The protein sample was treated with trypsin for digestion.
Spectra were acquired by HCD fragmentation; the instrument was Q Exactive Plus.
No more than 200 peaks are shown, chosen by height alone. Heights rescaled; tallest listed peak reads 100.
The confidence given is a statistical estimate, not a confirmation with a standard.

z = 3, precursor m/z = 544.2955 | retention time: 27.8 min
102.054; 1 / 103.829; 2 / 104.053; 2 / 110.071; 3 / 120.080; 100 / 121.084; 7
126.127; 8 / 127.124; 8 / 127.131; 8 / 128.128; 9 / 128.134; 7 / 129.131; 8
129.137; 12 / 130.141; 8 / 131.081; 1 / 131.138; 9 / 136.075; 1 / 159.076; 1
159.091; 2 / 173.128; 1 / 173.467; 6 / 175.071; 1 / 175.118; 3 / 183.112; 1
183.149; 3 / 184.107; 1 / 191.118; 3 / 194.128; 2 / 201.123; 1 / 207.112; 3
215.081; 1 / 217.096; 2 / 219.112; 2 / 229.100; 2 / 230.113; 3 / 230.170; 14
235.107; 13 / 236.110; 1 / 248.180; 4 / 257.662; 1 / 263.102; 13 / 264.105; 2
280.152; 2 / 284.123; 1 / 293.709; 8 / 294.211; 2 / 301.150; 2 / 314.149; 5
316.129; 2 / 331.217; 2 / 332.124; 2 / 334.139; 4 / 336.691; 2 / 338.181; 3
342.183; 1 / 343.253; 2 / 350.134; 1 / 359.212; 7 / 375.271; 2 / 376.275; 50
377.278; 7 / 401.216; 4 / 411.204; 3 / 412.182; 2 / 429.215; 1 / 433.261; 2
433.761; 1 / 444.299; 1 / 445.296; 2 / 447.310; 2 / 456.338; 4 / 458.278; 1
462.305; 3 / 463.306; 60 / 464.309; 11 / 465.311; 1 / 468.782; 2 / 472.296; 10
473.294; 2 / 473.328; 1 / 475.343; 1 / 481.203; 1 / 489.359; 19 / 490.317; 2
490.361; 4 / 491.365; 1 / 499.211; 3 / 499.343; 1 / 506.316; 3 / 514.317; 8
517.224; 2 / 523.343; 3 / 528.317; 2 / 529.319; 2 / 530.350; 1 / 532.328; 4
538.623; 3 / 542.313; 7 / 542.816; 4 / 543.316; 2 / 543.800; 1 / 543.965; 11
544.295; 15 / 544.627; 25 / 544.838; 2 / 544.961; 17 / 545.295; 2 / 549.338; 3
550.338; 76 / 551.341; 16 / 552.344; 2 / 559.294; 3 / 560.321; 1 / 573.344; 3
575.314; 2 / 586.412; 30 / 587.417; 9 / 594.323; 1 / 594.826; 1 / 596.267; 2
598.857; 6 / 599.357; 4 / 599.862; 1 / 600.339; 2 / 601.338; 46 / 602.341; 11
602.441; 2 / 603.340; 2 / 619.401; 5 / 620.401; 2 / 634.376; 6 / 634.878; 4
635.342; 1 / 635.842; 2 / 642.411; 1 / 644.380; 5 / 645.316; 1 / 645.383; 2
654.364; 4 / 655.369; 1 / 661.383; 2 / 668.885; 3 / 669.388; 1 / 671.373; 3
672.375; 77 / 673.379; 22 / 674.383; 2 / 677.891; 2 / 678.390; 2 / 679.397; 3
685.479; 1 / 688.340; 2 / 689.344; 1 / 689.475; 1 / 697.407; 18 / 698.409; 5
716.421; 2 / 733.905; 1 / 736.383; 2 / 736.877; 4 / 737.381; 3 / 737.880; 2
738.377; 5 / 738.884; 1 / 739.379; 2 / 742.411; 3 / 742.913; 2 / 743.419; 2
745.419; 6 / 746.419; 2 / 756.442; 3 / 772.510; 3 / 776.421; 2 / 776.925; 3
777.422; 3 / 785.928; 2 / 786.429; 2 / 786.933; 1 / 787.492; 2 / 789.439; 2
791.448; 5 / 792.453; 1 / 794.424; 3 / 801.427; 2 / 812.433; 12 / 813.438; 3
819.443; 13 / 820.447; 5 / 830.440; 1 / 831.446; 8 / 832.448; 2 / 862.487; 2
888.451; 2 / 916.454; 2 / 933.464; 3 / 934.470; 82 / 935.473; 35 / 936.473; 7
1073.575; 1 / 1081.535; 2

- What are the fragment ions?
  376.275 [y1 +K[+229.1629]], 463.306 [y2 +S], 550.338 [y3 +S], 697.407 [y4 +F], 812.433 [y5 +D], 359.212 [b1 +[+229.1629]-E], 472.296 [b2 +L], 601.338 [b3 +E], 672.375 [b4 +A], 819.443 [b5 +F], 934.470 [b6 +D], 1081.535 [b7 +F], 445.296 [y2-H2O], 532.328 [y3-H2O], 679.397 [y4-H2O], 794.424 [y5-H2O], 654.364 [b4-H2O], 801.427 [b5-H2O], 916.454 [b6-H2O], 331.217 [a1], 444.299 [a2], 573.344 [a3], 644.380 [a4], 791.448 [a5], 538.623 [prec-NH3+++], 544.295 [prec+++], 175.071 [int. SS], 191.118 [int. AF-CO], 207.112 [int. FS-CO], 217.096 [int. FS-H2O], 219.112 [int. AF], 235.107 [int. FS], 263.102 [int. FD], 332.124 [int. DFS-H2O], 334.139 [int. AFD], 350.134 [int. DFS], 481.203 [int. AFDF], 102.054 [immonium E], 120.080 [immonium F], 230.170 [intact tag], 126.127 [reporter ion], 127.124 [reporter ion], 127.131 [reporter ion], 128.128 [reporter ion], 128.134 [reporter ion], 129.131 [reporter ion], 129.137 [reporter ion], 130.141 [reporter ion], 131.138 [reporter ion], 121.084 [immonium F iso1], 236.110 [int. FS iso1], 264.105 [int. FD iso1], 377.278 [y1 iso1], 464.309 [y2 iso1], 465.311 [y2 iso2], 473.294 [b2 iso1], 544.627 [prec+++ iso1], 544.961 [prec+++ iso2], 545.295 [prec+++ iso3], 551.341 [y3 iso1], 552.344 [y3 iso2], 602.341 [b3 iso1], 603.340 [b3 iso2], 645.383 [a4 iso1], 655.369 [b4-H2O iso1], 673.379 [b4 iso1], 674.383 [b4 iso2], 698.409 [y4 iso1], 792.453 [a5 iso1], 813.438 [y5 iso1], 820.447 [b5 iso1], 935.473 [b6 iso1], 936.473 [b6 iso2]

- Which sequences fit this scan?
  [+229.1629]-ELEAFDFSSK[+229.1629]
Chance of being right: 0.99
Alternative assignments: none in contention

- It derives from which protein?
  Uncharacterized protein (CTHT_0007400, G0RYP3, Chaetomium thermophilum), residues 1091 to 1100.

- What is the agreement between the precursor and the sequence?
  The error is -0.6 ppm, given a calculated m/z of 544.2958.

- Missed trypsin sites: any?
  No missed cleavages.

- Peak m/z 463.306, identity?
  It is y2 at m/z 463.306: the last 2 residues (SK), charge 1+.